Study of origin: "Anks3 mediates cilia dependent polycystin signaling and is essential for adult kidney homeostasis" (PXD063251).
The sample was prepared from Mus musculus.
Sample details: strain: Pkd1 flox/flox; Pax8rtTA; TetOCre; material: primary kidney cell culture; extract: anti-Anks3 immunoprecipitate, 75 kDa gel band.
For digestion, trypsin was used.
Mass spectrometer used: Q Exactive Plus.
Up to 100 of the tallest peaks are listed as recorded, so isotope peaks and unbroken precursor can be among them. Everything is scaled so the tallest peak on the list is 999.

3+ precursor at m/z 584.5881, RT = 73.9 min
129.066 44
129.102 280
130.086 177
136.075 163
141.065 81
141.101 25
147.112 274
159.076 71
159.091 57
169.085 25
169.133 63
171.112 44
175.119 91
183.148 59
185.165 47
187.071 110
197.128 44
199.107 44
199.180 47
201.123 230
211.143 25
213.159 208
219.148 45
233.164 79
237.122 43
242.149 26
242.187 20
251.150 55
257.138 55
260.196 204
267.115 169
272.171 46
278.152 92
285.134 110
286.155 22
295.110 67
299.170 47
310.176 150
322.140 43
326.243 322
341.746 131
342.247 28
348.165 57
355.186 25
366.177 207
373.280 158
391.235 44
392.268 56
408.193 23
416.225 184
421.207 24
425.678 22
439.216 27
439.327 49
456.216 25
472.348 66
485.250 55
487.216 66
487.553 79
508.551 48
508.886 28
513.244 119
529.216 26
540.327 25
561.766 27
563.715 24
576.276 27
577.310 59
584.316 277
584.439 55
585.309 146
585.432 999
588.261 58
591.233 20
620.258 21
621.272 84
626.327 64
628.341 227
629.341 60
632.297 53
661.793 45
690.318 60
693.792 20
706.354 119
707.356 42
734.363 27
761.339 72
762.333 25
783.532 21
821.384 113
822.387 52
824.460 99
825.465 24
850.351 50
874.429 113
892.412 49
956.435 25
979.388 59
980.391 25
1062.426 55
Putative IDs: {"DLHFLM[+15.9949]EC[+57.0215]NHEYK": "99%"}
Modified residues: oxidation on M6 and carbamidomethylation on C8; Theoretical neutral mass: 1750.7443 Da; Explained intensity: 28%; Bond coverage: 11 of 12; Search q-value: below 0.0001; From protein: Sorting nexin-9 (Snx9, Q91VH2); Position in protein: 485-497; Protein's organism: Mus musculus
Peaks accounted for: 129.10 y1-H2O+ | 130.09 y1-NH3+ | 136.08 immonium Y | 147.11 y1+ | 201.12 a2+ | 310.18 y2+ | 348.17 b3-H2O+ | 366.18 b3+ | 408.19 internal FLM[+15.9949] | 421.21 y3-H2O+ | 425.68 y6++ | 439.22 y3+ | 485.25 a4+ | 508.55 y11+++ | 508.89 y11+++ 13C | 513.24 b4+ | 563.72 y8++ | 576.28 y4+ | 588.26 y9-CH4SO++ | 620.26 y9++ | 626.33 b5+ | 661.79 y10-CH4SO++ | 690.32 y5+ | 693.79 y10++ | 850.35 y6+ | 979.39 y7+ | 980.39 y7+ 13C | 1062.43 b8+